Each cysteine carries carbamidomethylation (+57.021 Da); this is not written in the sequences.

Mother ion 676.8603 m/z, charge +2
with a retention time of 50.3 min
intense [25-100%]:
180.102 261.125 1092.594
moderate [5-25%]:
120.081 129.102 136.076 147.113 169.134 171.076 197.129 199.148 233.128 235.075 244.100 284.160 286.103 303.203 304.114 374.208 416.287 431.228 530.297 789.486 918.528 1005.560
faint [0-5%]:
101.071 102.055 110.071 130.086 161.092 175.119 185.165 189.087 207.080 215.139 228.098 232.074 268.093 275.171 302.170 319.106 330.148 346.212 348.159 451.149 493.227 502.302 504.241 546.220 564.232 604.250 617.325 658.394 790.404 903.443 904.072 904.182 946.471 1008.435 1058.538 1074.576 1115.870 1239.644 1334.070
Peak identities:
* 147.11 = y1 +K
* 303.20 = y3 +GV
* 416.29 = y4 +I
* 789.49 = y7 +IPY
* 918.53 = y8 +E
* 1005.56 = y9 +S
* 1092.59 = y10 +S
* 261.13 = b2 +IM(+15.99)
* 348.16 = b3 +S
* 564.23 = b5 +SE
* 129.10 = y1-H2O
* 130.09 = y1-NH3
* 1074.58 = y10-H2O
* 197.13 = b2-CH4SO
* 284.16 = b3-CH4SO
* 330.15 = b3-H2O
* 546.22 = b5-H2O
* 207.08 = M(+15.99)S-CO internal
* 235.08 = M(+15.99)S internal
* 286.10 = SSE-H2O internal
* 304.11 = SSE internal
* 374.21 = IPY internal
* 431.23 = PYIG internal
* 451.15 = M(+15.99)SSE internal
* 530.30 = PYIGV internal
* 102.06 = imm(E)
* 136.08 = imm(Y)
Peptide: IM(+15.99)SSEIPYIGVK (secure, 99%)
Molecular formula: C61H101N13O19S | Mass error: +0.2 ppm | Matched intensity: 58% | Bond coverage: 7 of 11 | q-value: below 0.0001 | Protein: TGc domain-containing protein (A0A5K4F232) | Protein positions: 876-887 | Protein's organism: Schistosoma mansoni | Precursor neutral mass: 1351.706 Da | Order not fixed by the main ion series: I1-M2, I6-Y8, G10-V11

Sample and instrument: Species of origin: Schistosoma mansoni. Recorded for this sample: material: esophageal fragment; time: adult, 45 days after mouse infection. Enzyme used for proteolysis: trypsin.